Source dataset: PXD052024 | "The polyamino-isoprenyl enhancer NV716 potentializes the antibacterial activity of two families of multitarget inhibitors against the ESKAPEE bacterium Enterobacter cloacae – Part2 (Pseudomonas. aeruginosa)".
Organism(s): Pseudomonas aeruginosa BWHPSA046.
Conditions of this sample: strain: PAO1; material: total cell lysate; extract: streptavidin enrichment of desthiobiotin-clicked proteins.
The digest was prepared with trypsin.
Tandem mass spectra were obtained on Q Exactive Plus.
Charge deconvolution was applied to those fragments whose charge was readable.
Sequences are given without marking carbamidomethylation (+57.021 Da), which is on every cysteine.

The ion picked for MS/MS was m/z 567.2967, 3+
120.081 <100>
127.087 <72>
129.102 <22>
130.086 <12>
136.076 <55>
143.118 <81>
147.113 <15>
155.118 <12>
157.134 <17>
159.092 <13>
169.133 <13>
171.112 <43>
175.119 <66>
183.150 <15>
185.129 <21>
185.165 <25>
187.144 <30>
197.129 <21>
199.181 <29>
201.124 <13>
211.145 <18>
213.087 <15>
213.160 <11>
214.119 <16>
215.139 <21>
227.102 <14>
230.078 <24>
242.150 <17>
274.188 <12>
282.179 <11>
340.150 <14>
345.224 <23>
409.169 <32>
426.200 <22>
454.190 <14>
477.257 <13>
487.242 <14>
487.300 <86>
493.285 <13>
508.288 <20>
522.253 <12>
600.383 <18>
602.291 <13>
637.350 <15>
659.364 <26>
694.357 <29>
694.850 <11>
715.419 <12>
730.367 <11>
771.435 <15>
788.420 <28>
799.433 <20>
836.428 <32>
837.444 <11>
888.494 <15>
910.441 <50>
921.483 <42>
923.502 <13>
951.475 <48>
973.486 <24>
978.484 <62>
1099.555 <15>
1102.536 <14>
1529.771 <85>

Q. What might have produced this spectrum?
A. GIAAALTEHALQYADR, almost certain

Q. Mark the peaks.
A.
- immonium Y, 136.076
- a2, 143.118
- b2, 171.112
- y1, 175.119
- internal AAA, 214.119
- b3, 242.150
- y8(2+), 487.242
- y10(2+), 602.291
- y12(2+), 694.357
- y7, 836.428
- y8, 973.486
- y9, 1102.536
- y14, 1529.771

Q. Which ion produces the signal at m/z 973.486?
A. Ion: y8. m/z: 973.486. Corresponds to the last 8 residues (HALQYADR), charge 1+.

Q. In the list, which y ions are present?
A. y1, y7, y8, y9, y10, y12 and y14.

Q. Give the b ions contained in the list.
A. b2 and b3.

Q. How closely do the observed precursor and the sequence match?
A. Referenced to the computed m/z of 567.2969, the error is -0.4 ppm.